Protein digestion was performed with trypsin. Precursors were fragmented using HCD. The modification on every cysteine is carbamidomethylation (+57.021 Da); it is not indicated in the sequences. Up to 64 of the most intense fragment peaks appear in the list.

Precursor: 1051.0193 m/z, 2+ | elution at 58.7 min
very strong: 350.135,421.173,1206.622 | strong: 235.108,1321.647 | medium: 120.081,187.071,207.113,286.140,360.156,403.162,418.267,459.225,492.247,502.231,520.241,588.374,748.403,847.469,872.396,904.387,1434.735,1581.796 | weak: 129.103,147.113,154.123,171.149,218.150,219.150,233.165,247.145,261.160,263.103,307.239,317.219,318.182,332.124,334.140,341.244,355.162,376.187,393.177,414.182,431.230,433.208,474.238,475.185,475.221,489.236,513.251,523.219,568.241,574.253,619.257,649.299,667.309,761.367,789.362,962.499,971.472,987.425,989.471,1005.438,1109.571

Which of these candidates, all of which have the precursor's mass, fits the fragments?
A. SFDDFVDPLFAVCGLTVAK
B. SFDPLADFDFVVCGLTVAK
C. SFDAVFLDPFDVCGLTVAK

Candidate C. How many b and y ions does each candidate match? 9 for A, 9 for B and 18 for C.

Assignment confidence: high
Peak labels: immonium F 120.081, y1-H2O 129.103, y1 147.113, internal DA 187.071, a2 207.113, y2 218.150, internal VF-CO 219.150, internal FL-CO 233.165, b2 235.108, internal VF 247.145, internal FL 261.160, internal FD 263.103, internal DAV 286.140, y3 317.219, internal AVF 318.182, b3-H2O 332.124, internal FDA 334.140, b3 350.135, internal DPF 360.156, internal FLD 376.187, a4 393.177, b4-H2O 403.162, y4 418.267, b4 421.173, internal FDAV 433.208, internal PFDV 459.225, internal DPFD 475.185, a5 492.247, b5-H2O 502.231, b5 520.241, y6 588.374, internal PFDVC 619.257, b6-H2O 649.299, b6 667.309, y7 748.403, y8 847.469, y9 962.499, y10 1109.571, y11 1206.622, y12 1321.647, y13 1434.735, y14 1581.796